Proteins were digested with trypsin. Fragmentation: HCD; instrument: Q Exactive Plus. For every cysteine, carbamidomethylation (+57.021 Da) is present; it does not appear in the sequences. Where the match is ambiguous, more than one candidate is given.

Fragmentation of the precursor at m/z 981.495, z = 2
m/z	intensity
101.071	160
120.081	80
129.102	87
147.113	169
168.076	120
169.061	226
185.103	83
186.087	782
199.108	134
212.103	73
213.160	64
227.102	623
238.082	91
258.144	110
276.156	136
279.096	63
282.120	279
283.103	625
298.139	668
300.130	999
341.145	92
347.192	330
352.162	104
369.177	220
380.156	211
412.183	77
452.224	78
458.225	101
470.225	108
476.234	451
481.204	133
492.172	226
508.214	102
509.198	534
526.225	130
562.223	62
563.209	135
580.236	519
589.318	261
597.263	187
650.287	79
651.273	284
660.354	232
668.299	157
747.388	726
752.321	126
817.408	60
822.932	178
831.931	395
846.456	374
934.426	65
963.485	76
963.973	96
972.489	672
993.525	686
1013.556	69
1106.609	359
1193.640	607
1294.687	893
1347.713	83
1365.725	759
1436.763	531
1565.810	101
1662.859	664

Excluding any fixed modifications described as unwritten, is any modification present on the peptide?
No modifications to list.

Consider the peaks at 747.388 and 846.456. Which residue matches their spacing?
For a gap of 99.068, the match is valine (V), with residue mass 99.068.

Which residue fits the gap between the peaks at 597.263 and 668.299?
It works out to 71.036, which fits alanine (A) (residue mass 71.037).

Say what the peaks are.
101.071 = a1, 120.081 = imm(F), 129.102 = y1-H2O, 147.113 = y1, 168.076 = b2-H2O, 169.061 = b2-NH3, 186.087 = b2, 199.108 = int(PE-CO), 212.103 = int(NP), 227.102 = int(PE), 258.144 = y2-H2O, 276.156 = y2, 282.120 = b3-H2O, 283.103 = b3-NH3, 298.139 = int(PEA), 300.130 = b3, 341.145 = int(NPE), 347.192 = y3, 369.177 = int(PEAA), 380.156 = b4-NH3, 412.183 = int(NPEA), 458.225 = y4-H2O, 470.225 = int(PEAAT), 476.234 = y4, 508.214 = b5-H2O, 509.198 = b5-NH3, 526.225 = b5, 580.236 = b6-NH3, 589.318 = y5, 597.263 = b6, 650.287 = b7-H2O, 651.273 = b7-NH3, 660.354 = y6, 668.299 = b7, 747.388 = y7, 752.321 = b8-NH3, 822.932 = y16-H2O++, 831.931 = y16++, 846.456 = y8, 972.489 = p-H2O++, 993.525 = y9, 1106.609 = y10, 1193.640 = y11, 1294.687 = y12, 1347.713 = y13-H2O, 1365.725 = y13, 1436.763 = y14, 1565.810 = y15, 1662.859 = y16

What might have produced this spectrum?
#1 QGNPEAATSLFVSAIEAEK - 99%

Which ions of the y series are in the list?
y1, y2, y3, y4, y5, y6, y7, y8, y9, y10, y11, y12, y13, y14, y15 and y16.

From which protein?
Uncharacterized protein (AXG93_1112s1170, A0A176WAF6), residues 555 to 573 (shared; other genes: 1).

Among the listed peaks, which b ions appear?
b2, b3, b5, b6 and b7.

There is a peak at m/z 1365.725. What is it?
The annotation at m/z 1365.725 is y13, which stands for the last 13 residues (ATSLFVSAIEAEK), charge 1+.